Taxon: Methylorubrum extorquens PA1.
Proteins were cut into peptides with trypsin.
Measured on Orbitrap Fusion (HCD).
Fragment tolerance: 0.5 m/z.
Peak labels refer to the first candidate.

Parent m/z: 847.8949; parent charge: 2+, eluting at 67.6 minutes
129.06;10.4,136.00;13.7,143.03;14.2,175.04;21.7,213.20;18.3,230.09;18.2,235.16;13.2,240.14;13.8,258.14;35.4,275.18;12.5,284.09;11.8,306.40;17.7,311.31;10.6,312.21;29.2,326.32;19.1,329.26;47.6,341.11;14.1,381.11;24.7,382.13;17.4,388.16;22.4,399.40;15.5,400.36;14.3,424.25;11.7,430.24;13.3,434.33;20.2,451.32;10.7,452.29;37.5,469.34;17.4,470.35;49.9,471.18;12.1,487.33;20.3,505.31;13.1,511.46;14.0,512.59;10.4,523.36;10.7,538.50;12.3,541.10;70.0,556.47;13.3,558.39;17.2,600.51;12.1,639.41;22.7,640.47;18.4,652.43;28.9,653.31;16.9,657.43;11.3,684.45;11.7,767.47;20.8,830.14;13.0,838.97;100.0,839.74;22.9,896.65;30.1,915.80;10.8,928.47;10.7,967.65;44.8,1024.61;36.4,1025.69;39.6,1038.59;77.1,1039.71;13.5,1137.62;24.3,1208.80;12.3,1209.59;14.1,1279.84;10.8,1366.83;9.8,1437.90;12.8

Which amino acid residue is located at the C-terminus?
Arginine, R.

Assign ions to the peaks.
ion	m/z
b2-H2O	240.14
b2	258.14
y2	306.40
b3-H2O	311.31
b3-NH3	312.21
b3	329.26
b4-NH3	399.40
y4	434.33
b5-H2O	469.34
b5-NH3	470.35
b5-NH3 isotope	471.18
b5	487.33
y5	505.31
b6	558.39
b7-H2O	639.41
y6	652.43
b7	657.43
y7	767.47
prec-H2O++	838.97
y8	896.65
b10	928.47
y9	967.65
y10	1038.59
y10 isotope	1039.71
y11	1137.62
y12	1208.80
y13	1279.84
y14	1366.83
y15	1437.90

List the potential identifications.
* QEASAAVAAEDFAGAMR	near certain